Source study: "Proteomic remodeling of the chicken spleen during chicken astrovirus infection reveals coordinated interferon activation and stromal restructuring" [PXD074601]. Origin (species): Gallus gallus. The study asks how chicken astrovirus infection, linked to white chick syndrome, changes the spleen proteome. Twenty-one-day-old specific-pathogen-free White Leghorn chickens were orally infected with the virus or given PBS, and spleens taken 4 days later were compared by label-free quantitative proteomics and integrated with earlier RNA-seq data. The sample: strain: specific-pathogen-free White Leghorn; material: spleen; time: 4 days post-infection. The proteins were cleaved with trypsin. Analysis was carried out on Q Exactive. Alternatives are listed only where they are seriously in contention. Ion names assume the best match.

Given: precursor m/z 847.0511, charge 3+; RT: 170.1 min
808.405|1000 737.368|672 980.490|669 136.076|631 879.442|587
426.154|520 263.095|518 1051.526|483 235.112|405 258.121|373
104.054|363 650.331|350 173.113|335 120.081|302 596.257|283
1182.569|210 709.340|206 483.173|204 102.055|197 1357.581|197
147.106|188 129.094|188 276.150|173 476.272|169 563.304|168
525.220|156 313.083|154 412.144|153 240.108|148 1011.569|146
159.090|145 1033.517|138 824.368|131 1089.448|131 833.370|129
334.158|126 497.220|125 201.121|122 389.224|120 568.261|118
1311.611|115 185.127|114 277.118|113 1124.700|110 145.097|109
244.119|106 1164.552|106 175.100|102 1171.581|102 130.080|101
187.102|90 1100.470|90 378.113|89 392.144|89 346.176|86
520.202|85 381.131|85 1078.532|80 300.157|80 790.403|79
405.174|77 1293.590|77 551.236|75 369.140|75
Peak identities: 476.27 is y4, 563.30 is y5, 650.33 is y6, 737.37 is y7, 808.41 is y8, 879.44 is y9, 980.49 is y10, 1051.53 is y11, 1182.57 is y12, 1311.61 is y13, 426.15 is b3, 525.22 is b4, 596.26 is b5, 709.34 is b6, 824.37 is b7, 1100.47 is b9, 1357.58 is b11, 1033.52 is y11-H2O, 1164.55 is y12-H2O, 1293.59 is y13-H2O, 568.26 is a5, 185.13 is internal AL, 277.12 is internal FE, 300.16 is internal ALD, 392.14 is internal DFE, 405.17 is internal FEQ, 483.17 is internal C(+45.99)YVA, 520.20 is internal DFEQ, 102.06 is immonium E, 104.05 is immonium M, 120.08 is immonium F, 136.08 is immonium Y
ID: LC(+45.99)YVALDFEQEMATAASSSSLEK
Posterior probability: 99%
PTMs: methylthio (MMTS) blocking on C2
Molecular formula: C108H171N25O39S3
Calculated monoisotopic mass: 2538.1328 Da
Share of listed intensity explained: 64%
Cleavages seen: 16 of 22
Neutral mass: 2538.131 Da